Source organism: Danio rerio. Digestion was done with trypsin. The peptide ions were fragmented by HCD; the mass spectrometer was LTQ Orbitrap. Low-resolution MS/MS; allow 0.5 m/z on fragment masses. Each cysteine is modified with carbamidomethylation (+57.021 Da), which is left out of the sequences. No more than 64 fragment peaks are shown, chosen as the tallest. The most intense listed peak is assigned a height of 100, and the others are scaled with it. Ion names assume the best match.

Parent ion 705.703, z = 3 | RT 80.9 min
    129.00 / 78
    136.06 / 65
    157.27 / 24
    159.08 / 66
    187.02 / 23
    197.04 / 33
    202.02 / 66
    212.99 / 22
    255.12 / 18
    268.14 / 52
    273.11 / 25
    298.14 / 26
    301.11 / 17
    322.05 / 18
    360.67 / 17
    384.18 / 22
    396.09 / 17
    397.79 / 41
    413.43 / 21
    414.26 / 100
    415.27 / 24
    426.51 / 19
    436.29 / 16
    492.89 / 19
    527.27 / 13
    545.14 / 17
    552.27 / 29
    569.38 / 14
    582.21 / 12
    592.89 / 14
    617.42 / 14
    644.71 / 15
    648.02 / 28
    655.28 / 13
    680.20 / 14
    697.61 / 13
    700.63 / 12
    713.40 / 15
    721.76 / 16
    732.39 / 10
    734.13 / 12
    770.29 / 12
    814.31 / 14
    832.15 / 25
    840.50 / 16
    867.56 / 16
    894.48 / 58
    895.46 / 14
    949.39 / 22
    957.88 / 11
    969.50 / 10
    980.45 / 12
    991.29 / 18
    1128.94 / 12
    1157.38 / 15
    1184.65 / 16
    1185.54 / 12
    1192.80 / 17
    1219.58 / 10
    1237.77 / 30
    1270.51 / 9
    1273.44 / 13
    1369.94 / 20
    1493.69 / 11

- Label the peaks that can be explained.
  129.00 [y1-H2O], 136.06 [immonium Y], 159.08 [immonium W], 202.02 [b2], 255.12 [b3-H2O], 273.11 [b3], 414.26 [y4], 415.27 [y4 isotope], 436.29 [b4], 527.27 [y5-H2O], 713.40 [y7-H2O], 732.39 [b6-H2O], 840.50 [y14²⁺], 894.48 [y8], 895.46 [y8 isotope], 957.88 [y16²⁺], 1237.77 [y11]

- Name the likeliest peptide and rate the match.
  NSAYKWKETLYSVMPGLK [almost certain, 99%]

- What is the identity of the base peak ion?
  The signal at m/z 414.26 is annotated y4: the last 4 residues (PGLK), charge 1+.

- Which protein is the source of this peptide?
  Inter-alpha-trypsin inhibitor heavy chain H4 (ITIH4, Q3T052, Bos taurus), residues 795 to 812.